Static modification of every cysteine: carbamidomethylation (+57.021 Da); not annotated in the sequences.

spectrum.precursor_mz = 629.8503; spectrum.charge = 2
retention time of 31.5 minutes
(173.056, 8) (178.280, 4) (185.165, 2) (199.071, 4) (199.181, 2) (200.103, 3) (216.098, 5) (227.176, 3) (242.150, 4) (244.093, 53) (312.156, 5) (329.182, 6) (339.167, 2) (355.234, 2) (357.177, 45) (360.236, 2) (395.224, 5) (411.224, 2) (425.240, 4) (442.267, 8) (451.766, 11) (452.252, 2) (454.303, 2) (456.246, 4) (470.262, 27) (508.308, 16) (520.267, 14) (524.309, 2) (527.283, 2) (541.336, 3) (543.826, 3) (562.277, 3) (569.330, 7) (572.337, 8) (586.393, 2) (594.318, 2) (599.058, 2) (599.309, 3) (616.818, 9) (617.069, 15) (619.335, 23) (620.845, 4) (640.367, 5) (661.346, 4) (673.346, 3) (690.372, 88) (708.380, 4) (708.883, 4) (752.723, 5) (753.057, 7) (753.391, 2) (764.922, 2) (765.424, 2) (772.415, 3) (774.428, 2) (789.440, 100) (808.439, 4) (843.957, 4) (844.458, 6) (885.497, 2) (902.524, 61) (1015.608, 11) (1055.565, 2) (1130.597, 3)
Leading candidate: DGALLVAVCRGK (99%)
Calculated mass: 1257.6863 Da | Matched intensity: 82%
Fragment ions:
- 360.236: y3
- 520.267: y4
- 619.335: y5
- 690.372: y6
- 789.440: y7
- 395.224: y7++
- 902.524: y8
- 451.766: y8++
- 1015.608: y9
- 508.308: y9++
- 543.826: y10++
- 572.337: y11++
- 173.056: b2
- 244.093: b3
- 357.177: b4
- 470.262: b5
- 569.330: b6
- 640.367: b7
- 1055.565: b10
- 673.346: y6-NH3
- 772.415: y7-NH3
- 885.497: y8-NH3
- 339.167: b4-H2O
- 452.252: b5-H2O
- 216.098: a3
- 329.182: a4
- 442.267: a5
- 541.336: a6
- 620.845: prec-H2O++
- 199.181: int. LL-CO
- 227.176: int. LL
- 242.150: int. GAL
- 355.234: int. GALL

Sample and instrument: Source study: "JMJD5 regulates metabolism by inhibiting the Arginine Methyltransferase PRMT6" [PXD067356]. The study covers Homo sapiens and Mus musculus. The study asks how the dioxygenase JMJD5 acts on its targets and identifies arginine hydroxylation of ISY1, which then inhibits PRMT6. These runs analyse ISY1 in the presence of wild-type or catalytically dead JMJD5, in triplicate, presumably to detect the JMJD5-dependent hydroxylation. The proteins were cleaved with trypsin. Fragment spectra were generated by HCD and measured on Orbitrap Fusion Lumos.